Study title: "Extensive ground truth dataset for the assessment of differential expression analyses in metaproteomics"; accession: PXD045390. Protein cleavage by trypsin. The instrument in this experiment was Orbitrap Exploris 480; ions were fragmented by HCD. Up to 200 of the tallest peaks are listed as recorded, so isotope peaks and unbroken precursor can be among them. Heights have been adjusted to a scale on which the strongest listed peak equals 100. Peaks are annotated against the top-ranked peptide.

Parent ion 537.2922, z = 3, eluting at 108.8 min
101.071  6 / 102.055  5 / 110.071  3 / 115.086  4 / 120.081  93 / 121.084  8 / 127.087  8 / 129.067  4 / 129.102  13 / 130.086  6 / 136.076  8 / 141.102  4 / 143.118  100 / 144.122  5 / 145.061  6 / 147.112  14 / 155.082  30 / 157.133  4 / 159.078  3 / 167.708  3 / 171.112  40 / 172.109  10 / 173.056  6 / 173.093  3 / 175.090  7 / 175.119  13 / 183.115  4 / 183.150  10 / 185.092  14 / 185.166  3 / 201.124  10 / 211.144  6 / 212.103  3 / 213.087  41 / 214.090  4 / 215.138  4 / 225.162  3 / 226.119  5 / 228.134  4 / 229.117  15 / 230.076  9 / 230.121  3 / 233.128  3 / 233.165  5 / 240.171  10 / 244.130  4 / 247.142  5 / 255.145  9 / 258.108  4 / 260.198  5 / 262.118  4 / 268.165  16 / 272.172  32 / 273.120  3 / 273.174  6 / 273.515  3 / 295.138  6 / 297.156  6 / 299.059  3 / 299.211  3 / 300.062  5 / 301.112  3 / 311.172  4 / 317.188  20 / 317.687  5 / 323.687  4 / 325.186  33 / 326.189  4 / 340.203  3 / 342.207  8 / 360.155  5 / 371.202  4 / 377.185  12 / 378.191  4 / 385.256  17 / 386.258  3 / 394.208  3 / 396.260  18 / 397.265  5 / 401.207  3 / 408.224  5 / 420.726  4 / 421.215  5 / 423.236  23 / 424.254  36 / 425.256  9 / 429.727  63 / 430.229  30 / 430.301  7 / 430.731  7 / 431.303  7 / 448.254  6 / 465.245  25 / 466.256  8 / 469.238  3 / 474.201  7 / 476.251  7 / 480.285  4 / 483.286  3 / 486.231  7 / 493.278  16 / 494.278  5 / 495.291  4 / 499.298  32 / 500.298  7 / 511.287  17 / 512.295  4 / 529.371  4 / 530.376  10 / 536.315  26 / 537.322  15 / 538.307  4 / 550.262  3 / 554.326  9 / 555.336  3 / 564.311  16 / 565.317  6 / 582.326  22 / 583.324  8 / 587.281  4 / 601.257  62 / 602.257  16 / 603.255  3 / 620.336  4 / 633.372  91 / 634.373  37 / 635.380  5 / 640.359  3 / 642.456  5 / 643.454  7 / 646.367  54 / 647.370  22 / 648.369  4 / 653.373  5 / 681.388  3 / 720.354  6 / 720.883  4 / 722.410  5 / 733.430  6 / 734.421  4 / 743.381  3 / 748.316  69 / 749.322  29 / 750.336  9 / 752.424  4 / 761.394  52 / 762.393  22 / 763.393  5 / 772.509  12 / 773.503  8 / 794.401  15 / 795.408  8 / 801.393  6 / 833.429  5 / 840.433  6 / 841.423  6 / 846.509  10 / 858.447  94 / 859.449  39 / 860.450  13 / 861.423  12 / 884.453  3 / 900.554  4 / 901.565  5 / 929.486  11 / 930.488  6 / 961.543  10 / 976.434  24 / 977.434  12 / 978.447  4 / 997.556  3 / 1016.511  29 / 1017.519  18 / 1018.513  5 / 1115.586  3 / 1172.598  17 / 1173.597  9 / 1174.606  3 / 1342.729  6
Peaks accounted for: 175.119 -> y1 +R | 272.172 -> y2 +P | 385.256 -> y3 +L | 499.298 -> y4 +N | 646.367 -> y5 +F | 323.687 -> y5²⁺ | 761.394 -> y6 +D | 858.447 -> y7 +P | 429.727 -> y7²⁺ | 929.486 -> y8 +A | 465.245 -> y8²⁺ | 1016.511 -> y9 +S | 1115.586 -> y10 +V | 1172.598 -> y11 +G | 171.112 -> b2 +AV | 268.165 -> b3 +P | 325.186 -> b4 +G | 495.291 -> b6 +IG | 681.388 -> b8 +VS | 752.424 -> b9 +A | 255.145 -> y2-NH3 | 743.381 -> y6-H2O | 840.433 -> y7-H2O | 841.423 -> y7-NH3 | 420.726 -> y7-H2O²⁺ | 421.215 -> y7-NH3²⁺ | 734.421 -> b9-H2O | 143.118 -> a2 | 240.171 -> a3 | 127.087 -> internal-PG-CO | 155.082 -> internal-PG | 159.078 -> internal-SA | 183.150 -> internal-LP-CO | 185.092 -> internal-PD-CO | 211.144 -> internal-LP | 213.087 -> internal-PD | 226.119 -> internal-GVS-H2O | 228.134 -> internal-NL | 244.130 -> internal-GVS | 262.118 -> internal-FN | 360.155 -> internal-PDF | 424.254 -> internal-PGIGV | 474.201 -> internal-PDFN | 511.287 -> internal-PGIGVS | 587.281 -> internal-PDFNL | 120.081 -> Imm-F | 121.084 -> Imm-F 13C | 144.122 -> a2 13C | 214.090 -> internal-PD 13C | 273.174 -> y2 13C | 326.189 -> b4 13C | 386.258 -> y3 13C | 425.256 -> internal-PGIGV 13C | 430.229 -> y7²⁺ 13C | 430.731 -> y7²⁺ 13C2 | 500.298 -> y4 13C | 512.295 -> internal-PGIGVS 13C | 647.370 -> y5 13C | 648.369 -> y5 13C2 | 762.393 -> y6 13C | 763.393 -> y6 13C2 | 859.449 -> y7 13C | 860.450 -> y7 13C2 | 930.488 -> y8 13C | 1017.519 -> y9 13C | 1173.597 -> y11 13C | 1174.606 -> y11 13C2
Leading candidate: AVPGIGVSAPDFNLPR
Estimated probability: 0.99
Chemical formula: C73H116N20O21
Precursor error: -4.7 ppm
Matched intensity: 54%
Precursor neutral mass: 1608.855 Da
Stretches of unproven order: A1-V2
Apparently also in the isolation window: DGGAEIVGLLK (2+, m/z 536.31): 147.112 -> y1 | 173.056 -> b2 | 230.076 -> b3 | 260.198 -> y2 | 301.112 -> b4 | 430.301 -> y4 | 529.371 -> y5 | 642.456 -> y6